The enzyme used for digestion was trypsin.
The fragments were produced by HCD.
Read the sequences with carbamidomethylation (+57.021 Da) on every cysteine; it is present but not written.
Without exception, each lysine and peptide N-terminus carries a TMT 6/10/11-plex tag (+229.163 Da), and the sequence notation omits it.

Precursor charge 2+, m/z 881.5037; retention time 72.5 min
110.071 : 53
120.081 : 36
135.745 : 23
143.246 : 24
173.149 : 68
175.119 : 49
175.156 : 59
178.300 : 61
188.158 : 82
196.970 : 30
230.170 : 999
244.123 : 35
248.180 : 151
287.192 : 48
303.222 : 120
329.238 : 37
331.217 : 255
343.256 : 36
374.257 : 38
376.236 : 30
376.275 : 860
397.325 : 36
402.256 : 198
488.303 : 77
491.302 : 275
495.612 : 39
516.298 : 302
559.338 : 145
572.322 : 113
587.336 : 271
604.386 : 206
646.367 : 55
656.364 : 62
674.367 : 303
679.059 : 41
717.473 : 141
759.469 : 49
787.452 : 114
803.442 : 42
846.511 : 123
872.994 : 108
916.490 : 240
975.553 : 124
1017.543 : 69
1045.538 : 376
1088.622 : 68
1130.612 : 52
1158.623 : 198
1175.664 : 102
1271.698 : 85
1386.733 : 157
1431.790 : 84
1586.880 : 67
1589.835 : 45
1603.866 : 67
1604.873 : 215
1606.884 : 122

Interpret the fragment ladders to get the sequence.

Since the precursor at m/z 881.5037 has charge 2+, its neutral mass is 1760.993 Da.

y-ion ladder, read starting at the C-terminus, from H2O plus a proton (19.018):
y1 376.275: +357.257 = K(+229.16)
y2 491.302: +115.027 = D
y3 604.386: +113.084 = L/I
y4 717.473: +113.087 = L/I
y5 846.511: +129.038 = E
y6 975.553: +129.042 = E
y8 1175.664: +200.111 = a gap that fits L/I + S, or T + V (order open)
y 1431.790: +256.126 = perhaps Q + Q
From the final y ion to the full peptide (MH+): 330.21 = T with the terminal +229.16

Series: b; read from: N-terminus; start: a proton (1.007):
b1 331.217: +330.210 = T with the terminal +229.16
b2 402.256: +71.039 = A
b3 516.298: +114.042 = N
b4 587.336: +71.038 = A
b5 674.367: +87.031 = S
b6 787.452: +113.085 = L/I
b7 916.490: +129.038 = E
b8 1045.538: +129.048 = E
b9 1158.623: +113.085 = L/I
b10 1271.698: +113.075 = L/I
b11 1386.733: +115.035 = D
MH+ minus water minus the last b ion: 357.26 = K(+229.16)

This spectrum was matched to TANASLEEIIDK, which has a computed mass of 1760.993 Da. Caveat: nothing in these steps tells L from I.

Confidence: 99%
Annotation:
230.170  cleaved tag
376.275  y1
1045.538  b8
674.367  b5
516.298  b3
491.302  y2
587.336  b4
331.217  b1
916.490  b7
604.386  y3
1158.623  b9
402.256  b2
1386.733  b11
559.338  a4
717.473  y4
975.553  y6
846.511  y5
303.222  a1
787.452  b6
872.994  prec-17^2+
1175.664  y8
1271.698  b10
1431.790  y11
488.303  a3
1017.543  a8
656.364  b5-18
646.367  a5
374.257  a2